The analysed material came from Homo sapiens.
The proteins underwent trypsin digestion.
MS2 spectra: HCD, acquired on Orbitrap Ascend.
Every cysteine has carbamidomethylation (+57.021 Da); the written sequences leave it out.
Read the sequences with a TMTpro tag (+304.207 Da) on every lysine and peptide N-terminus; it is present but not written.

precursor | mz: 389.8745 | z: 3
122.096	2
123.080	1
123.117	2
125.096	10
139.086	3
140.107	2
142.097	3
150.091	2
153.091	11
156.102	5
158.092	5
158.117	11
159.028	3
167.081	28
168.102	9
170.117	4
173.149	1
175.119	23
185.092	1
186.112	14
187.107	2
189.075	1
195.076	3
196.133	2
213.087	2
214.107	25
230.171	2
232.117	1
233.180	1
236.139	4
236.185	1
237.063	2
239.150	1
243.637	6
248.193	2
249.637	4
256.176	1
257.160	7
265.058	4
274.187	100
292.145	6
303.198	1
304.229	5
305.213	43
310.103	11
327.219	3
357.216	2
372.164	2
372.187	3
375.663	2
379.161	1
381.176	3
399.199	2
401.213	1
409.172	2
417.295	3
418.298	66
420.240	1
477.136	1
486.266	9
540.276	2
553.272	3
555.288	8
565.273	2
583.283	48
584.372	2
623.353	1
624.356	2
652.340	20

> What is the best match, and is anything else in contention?
LPS[+79.9663]PDVR
Confidence: 0.98

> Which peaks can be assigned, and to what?
158.09 y1-NH3
175.12 y1
185.09 int. PD-CO
213.09 int. PD
237.06 int. PS[+79.9663]-CO
243.64 y4++
256.18 y2-H2O
257.16 y2-NH3
265.06 int. PS[+79.9663]
274.19 y2
305.21 tag ion
357.22 p-H3PO4+++
372.19 y3-NH3
375.66 y6++
418.30 b1
477.14 int. PS[+79.9663]PD
486.27 y4
555.29 y5-H3PO4
584.37 b3-H3PO4
652.34 y6-H3PO4

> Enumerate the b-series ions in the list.
b1.

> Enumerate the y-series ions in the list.
y1, y2, y4 and y6.